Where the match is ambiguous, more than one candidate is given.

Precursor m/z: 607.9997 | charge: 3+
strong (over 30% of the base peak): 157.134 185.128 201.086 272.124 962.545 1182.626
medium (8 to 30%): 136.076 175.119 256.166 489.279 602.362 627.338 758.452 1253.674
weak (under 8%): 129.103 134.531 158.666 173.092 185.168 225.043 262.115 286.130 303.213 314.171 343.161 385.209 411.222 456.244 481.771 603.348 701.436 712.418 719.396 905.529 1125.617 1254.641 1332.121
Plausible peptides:
* ALAEALAGYGFGVLGEKR 99%
Modified residues: none
Calculated monoisotopic mass: 1820.9785 Da
Bond coverage: 15 of 17
Observed mass: 1820.977 Da
Annotation: y1 +R 175.119, y2 +K 303.213, y4 +GE 489.279, y5 +L 602.362, y6 +V 701.436, y7 +G 758.452, y8 +F 905.529, y9 +G 962.545, y9^2+ 481.771, y10 +Y 1125.617, y11 +G 1182.626, y12 +A 1253.674, y12^2+ 627.338, y14^2+ +AL 719.396, b2 +AL 185.128, b3 +A 256.166, b4 +E 385.209, b5 +A 456.244, a2 157.134, internal AE-CO 173.092, internal AE 201.086, internal AEA 272.124, internal LAE 314.171, imm. Y 136.076

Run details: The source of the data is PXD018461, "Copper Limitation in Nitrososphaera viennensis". Biological source: Nitrososphaera viennensis EN76. The sample was digested using trypsin. Analysis was carried out on Q Exactive Plus. Processing: isotope clusters collapsed and converted to charge 1; other peaks left as measured.